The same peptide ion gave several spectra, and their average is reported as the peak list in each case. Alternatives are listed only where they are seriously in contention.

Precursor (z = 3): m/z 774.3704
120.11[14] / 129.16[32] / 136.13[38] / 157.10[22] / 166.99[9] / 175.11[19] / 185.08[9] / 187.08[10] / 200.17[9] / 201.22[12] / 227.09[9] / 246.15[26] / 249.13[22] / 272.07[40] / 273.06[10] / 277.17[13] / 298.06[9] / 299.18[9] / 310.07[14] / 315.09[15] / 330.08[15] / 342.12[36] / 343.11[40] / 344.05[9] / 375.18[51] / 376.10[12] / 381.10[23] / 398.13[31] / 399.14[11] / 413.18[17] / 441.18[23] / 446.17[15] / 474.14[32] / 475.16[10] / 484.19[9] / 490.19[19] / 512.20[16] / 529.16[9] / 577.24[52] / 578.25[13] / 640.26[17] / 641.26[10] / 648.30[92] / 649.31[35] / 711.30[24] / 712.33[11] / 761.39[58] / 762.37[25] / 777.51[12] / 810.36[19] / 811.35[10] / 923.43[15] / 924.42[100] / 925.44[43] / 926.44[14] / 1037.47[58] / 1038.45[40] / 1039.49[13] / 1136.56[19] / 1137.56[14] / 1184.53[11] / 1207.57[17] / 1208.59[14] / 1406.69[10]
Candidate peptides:
#1 GVDAMPEDVAQ[+0.9840]AVLYLASDEAR (firm, 99%)
Chemical formula: C99H157N25O37S | Theoretical neutral mass: 2320.0893 Da | Bond coverage: 15 of 21 | Residues whose order the peaks leave open: G1-V2, P6-Q11
Fragment assignments:
- y8, 924.42
- y6, 648.30
- y7, 761.39
- y9, 1037.47
- y5, 577.24
- y3, 375.18
- y8 isotope, 925.44
- b4, 343.11
- b3, 272.07
- imm. Y, 136.13
- y6 isotope, 649.31
- b5, 474.14
- a2, 129.16
- y2, 246.15
- y7 isotope, 762.37
- b2, 157.10
- y1, 175.11
- y4, 490.19
- y10, 1136.56
- y11, 1207.57
- a5, 446.17
- y11 isotope, 1208.59
- y10 isotope, 1137.56
- y5 isotope, 578.25
- y3 isotope, 376.10
- b5 isotope, 475.16

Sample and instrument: Taxon: Zea mays. The method of fragmentation was HCD. Fragment tolerance: 0.5 m/z.